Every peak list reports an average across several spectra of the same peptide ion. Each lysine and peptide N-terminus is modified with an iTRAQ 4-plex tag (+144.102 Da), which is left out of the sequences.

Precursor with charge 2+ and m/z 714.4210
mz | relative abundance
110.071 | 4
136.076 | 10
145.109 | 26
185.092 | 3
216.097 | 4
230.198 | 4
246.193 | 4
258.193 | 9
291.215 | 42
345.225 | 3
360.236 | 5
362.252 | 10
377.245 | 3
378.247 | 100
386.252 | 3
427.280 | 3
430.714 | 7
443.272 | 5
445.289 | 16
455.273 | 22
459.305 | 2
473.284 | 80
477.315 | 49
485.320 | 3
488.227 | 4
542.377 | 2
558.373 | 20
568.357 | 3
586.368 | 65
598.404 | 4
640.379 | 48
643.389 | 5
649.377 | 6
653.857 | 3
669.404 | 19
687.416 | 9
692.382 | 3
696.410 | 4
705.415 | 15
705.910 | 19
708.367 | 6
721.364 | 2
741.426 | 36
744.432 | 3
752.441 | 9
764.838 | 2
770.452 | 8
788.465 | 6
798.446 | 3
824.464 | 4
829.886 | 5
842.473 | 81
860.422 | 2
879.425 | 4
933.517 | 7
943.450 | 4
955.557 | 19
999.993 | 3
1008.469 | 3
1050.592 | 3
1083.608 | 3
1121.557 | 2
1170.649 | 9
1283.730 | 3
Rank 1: ISQITTYVSK (near certain)
PTMs: only the fixed ones
Elemental formula: C59[13C]6H110N14[15N]2O19
Intensity explained: 85%
Stretches of unproven order: none
Labelled peaks: 136.076 (Imm-Y); 145.109 (intact tag); 216.097 (SQ internal); 230.198 (a1); 258.193 (b1); 291.215 (y1); 345.225 (b2); 360.236 (y2-H2O); 378.247 (y2); 445.289 (a3); 455.273 (b3-H2O); 459.305 (y3-H2O); 473.284 (b3); 477.315 (y3); 558.373 (a4); 568.357 (b4-H2O); 586.368 (b4); 640.379 (y4); 669.404 (b5-H2O); 687.416 (b5); 705.415 (p-H2O++); 705.910 (p-NH3++); 741.426 (y5); 770.452 (b6-H2O); 788.465 (b6); 824.464 (y6-H2O); 842.473 (y6); 933.517 (b7-H2O); 955.557 (y7); 1050.592 (b8); 1083.608 (y8); 1170.649 (y9)

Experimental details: Organism: Plasmodium falciparum. Spectra were acquired by HCD fragmentation.